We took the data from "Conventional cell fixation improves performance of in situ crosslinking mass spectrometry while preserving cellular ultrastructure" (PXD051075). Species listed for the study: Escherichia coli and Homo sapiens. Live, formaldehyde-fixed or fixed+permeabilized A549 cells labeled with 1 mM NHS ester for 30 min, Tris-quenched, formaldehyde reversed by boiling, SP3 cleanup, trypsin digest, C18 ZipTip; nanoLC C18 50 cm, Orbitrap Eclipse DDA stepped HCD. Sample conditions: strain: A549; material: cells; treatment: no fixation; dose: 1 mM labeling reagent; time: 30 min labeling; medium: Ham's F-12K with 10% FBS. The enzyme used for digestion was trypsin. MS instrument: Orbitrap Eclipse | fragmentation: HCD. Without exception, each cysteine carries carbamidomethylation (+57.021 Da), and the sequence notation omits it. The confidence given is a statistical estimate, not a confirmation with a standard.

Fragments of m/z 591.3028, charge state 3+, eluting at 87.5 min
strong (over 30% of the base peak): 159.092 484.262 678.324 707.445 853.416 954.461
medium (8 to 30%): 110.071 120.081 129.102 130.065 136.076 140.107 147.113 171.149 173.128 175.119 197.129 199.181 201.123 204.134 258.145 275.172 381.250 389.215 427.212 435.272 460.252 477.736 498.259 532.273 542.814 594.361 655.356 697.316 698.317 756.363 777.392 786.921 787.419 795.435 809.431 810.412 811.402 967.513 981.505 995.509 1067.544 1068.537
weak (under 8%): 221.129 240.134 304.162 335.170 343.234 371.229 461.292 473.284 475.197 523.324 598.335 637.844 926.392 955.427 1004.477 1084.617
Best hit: LK(+56.03)HYGPGWVSMANAGK
Match confidence: probable
Other contenders: n/a
Modifications: propionylation on K2 | Chemical formula: C81H122N22O21S | Calculated mass: 1770.8876 Da | Precursor mass error: -0.6 ppm | Intensity explained: 38% | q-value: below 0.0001 | Source protein: Peptidyl-prolyl cis-trans isomerase B (PPIB, P23284) | Organism: Homo sapiens | Neutral mass: 1770.887 Da | Order taken from the database: L1-H3, P6-G7, S10-M11
Peak labels: [(110.071, "H immonium"), (129.102, "y1-H2O"), (136.076, "Y immonium"), (147.113, "y1"), (159.092, "W immonium"), (204.134, "y2"), (258.145, "y3-NH3"), (275.172, "y3"), (389.215, "y4"), (435.272, "b3"), (460.252, "y5"), (498.259, "b8++"), (598.335, "b4"), (655.356, "b5"), (678.324, "y7"), (777.392, "y8"), (809.431, "b7"), (967.513, "a8"), (995.509, "b8")]